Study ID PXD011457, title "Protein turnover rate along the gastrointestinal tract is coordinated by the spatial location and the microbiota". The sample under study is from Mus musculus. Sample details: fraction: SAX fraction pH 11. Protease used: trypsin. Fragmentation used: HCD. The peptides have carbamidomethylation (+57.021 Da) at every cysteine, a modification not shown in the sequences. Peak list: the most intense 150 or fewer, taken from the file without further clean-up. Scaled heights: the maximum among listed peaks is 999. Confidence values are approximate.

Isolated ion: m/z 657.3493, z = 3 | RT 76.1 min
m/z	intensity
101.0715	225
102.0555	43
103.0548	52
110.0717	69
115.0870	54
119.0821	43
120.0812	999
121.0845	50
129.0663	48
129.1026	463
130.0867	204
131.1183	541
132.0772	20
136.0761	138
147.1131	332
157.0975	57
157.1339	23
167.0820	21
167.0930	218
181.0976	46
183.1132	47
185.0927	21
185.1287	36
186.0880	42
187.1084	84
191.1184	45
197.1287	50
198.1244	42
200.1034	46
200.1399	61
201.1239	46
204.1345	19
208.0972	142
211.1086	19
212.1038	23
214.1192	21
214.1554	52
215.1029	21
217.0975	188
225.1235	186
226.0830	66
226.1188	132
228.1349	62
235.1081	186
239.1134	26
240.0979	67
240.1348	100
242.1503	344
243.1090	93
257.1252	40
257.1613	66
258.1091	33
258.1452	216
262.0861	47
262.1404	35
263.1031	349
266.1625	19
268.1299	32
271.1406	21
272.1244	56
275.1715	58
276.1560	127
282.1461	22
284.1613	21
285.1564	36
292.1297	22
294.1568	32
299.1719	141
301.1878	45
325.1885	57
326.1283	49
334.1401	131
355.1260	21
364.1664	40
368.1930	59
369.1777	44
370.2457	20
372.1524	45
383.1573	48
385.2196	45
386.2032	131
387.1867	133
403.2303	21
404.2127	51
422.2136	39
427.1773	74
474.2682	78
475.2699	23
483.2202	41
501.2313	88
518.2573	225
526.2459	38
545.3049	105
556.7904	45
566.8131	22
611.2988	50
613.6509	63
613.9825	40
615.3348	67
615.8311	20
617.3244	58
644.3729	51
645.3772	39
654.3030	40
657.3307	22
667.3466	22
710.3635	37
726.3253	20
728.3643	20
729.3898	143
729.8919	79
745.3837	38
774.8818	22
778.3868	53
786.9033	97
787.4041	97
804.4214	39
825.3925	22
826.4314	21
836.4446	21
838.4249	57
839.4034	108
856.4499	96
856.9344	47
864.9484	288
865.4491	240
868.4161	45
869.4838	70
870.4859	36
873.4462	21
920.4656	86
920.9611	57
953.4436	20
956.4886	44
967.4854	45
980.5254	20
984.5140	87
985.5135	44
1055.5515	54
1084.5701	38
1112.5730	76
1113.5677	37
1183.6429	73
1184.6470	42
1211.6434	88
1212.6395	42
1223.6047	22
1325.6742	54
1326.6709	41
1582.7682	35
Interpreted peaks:
imm. Q 101.0715
imm. E 102.0555
y1-H2O+ 129.1026
y1-NH3+ 130.0867
y1+ 147.1131
a2+ 214.1554
b2-NH3+ 225.1235
b2+ 242.1503
y2-H2O+ 258.1452
internal GVD 272.1244
y2+ 276.1560
b3-NH3+ 282.1461
internal QGV 285.1564
b3+ 299.1719
internal NQE 372.1524
internal LDR 385.2196
y3-H2O+ 386.2032
y3-NH3+ 387.1867
y3+ 404.2127
y4-NH3+ 501.2313
y4+ 518.2573
y10++ 615.3348
y10++ iso1 615.8311
y5+ 617.3244
y6-NH3+ 728.3643
y12++ 729.3898
y12++ iso1 729.8919
y6+ 745.3837
y13-NH3++ 778.3868
y13++ 786.9033
y13++ iso1 787.4041
y14++ 836.4446
y15++ 864.9484
y15++ iso1 865.4491
y7+ 873.4462
y16-NH3++ 920.4656
y16-NH3++ iso1 920.9611
b9-H2O+ 980.5254
precursor++ 985.5135
y9-H2O+ 1055.5515
y10-H2O+ 1211.6434
y10-H2O+ iso1 1212.6395
Peptide candidates:
#1 LQGVDLDRTVQQVNQEK (high)
Mods: none; Theoretical neutral mass: 1969.0229 Da; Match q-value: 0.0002; Precursor neutral mass: 1969.026 Da; Order not shown by the fragments: L1-Q2, L6-D7, R8-V10